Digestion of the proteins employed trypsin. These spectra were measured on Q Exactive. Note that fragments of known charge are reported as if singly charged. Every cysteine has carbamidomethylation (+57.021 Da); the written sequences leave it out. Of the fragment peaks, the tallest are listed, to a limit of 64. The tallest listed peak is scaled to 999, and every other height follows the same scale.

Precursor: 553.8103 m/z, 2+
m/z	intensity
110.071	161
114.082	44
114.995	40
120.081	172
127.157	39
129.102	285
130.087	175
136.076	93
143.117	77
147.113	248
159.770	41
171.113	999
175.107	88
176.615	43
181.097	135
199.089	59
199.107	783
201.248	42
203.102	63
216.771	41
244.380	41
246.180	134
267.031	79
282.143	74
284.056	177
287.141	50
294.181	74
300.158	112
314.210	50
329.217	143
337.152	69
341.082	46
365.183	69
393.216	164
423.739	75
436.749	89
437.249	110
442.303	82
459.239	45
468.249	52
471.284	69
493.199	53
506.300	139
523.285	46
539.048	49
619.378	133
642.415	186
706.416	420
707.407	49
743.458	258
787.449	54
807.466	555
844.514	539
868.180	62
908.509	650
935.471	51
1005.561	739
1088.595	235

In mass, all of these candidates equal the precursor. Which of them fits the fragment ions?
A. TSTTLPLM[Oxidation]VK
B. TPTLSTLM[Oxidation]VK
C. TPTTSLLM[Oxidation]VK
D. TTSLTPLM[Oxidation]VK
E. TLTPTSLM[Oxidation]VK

Answer: C, TPTTSLLM[Oxidation]VK.

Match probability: 0.99
Assigned peaks: 147.113 -> y1 +K, 246.180 -> y2 +V, 393.216 -> y3 +M[Oxidation], 506.300 -> y4 +L, 619.378 -> y5 +L, 706.416 -> y6 +S, 807.466 -> y7 +T, 908.509 -> y8 +T, 1005.561 -> y9 +P, 199.107 -> b2 +TP, 300.158 -> b3 +T, 129.102 -> y1-H2O, 130.087 -> y1-NH3, 329.217 -> y3-CH4SO, 442.303 -> y4-CH4SO, 642.415 -> y6-CH4SO, 844.514 -> y8-CH4SO, 181.097 -> b2-H2O, 282.143 -> b3-H2O, 171.113 -> a2, 175.107 -> internal TT-CO, 203.102 -> internal TT, 314.210 -> internal SLL